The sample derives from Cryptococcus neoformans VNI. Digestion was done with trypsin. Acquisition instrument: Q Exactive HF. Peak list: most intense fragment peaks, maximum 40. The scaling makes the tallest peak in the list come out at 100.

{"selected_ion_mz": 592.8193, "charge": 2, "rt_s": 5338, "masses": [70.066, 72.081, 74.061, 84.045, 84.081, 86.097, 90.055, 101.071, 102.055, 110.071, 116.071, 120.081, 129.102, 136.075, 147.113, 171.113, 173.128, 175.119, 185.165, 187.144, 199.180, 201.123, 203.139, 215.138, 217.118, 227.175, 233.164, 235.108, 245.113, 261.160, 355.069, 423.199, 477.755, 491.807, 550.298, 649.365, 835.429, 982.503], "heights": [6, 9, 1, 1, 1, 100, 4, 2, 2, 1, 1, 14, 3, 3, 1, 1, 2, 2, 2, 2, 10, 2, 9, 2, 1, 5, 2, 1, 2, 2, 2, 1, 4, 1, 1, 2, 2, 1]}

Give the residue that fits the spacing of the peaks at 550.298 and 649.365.
The gap amounts to 99.067; the matching residue is valine (V) at residue mass 99.068.

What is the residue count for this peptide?
Length: 11 residues.

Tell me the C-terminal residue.
A (alanine).

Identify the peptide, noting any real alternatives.
1. IIEGHVADFLA - 99%

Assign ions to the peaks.
imm(V) = 72.08 | imm(E-H2O) = 84.05 | imm(L/I) = 86.10 | y1 = 90.06 | imm(E) = 102.06 | imm(H) = 110.07 | imm(F) = 120.08 | internal-VA = 171.11 | a2 = 199.18 | y2 = 203.14 | b2 = 227.18 | internal-FL-CO = 233.16 | internal-FL = 261.16 | internal-EGHV = 423.20 | b5 = 550.30 | b6 = 649.37 | b8 = 835.43 | b9 = 982.50

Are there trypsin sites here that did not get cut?
No missed cleavages.